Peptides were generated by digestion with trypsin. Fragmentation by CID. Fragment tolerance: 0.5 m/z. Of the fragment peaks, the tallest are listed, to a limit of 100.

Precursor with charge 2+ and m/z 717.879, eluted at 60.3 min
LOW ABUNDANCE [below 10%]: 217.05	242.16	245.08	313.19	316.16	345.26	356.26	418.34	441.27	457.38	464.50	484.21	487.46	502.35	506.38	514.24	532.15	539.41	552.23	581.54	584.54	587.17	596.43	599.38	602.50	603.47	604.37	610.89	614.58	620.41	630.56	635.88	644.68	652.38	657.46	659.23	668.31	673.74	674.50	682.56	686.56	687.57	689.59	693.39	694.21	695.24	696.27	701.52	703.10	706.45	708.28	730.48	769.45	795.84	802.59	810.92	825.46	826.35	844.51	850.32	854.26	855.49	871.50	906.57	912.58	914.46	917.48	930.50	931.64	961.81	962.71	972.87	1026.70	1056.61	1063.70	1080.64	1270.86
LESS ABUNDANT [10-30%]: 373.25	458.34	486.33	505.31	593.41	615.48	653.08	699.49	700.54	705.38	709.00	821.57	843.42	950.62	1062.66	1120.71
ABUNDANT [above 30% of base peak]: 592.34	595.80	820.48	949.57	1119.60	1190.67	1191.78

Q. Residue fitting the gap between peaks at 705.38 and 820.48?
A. Gap 115.10: aspartate (D), residue mass 115.03.

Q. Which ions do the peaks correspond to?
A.
a2	217.05
b2	245.08
b3	316.16
a4	345.26
b4	373.25
y4	418.34
a5	458.34
b5	486.33
b5 iso1	487.46
y5	505.31
y5 iso1	506.38
y6	592.34
y6 iso1	593.41
y12++	595.80
b6	615.48
y13++	652.38
y7	705.38
y7 iso1	706.45
precursor-H2O++	709.00
b7	730.48
y8	820.48
y8 iso1	821.57
b8-H2O	825.46
b8	843.42
b8 iso1	844.51
b9-H2O	912.58
b9	930.50
y9	949.57
y9 iso1	950.62
b11-H2O	1056.61
y10	1062.66
y10 iso1	1063.70
y11	1119.60
y11 iso1	1120.71
y12	1190.67
y12 iso1	1191.78

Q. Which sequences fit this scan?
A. MIAGLEDISSGTLK, 0.99

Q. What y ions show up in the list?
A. y4, y5, y6, y7, y8, y9, y10, y11, y12 and y13.

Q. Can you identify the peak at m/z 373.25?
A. For m/z 373.25, the assignment is b4: the first 4 residues (MIAG), charge 1+.

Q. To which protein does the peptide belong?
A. Multiple sugar transport system ATP-binding protein (SAMN02745229_02820, A0A1M5ZY59, Butyrivibrio fibrisolvens), residues 49 to 62.

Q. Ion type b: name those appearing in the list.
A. b2, b3, b4, b5, b6, b7, b8 and b9.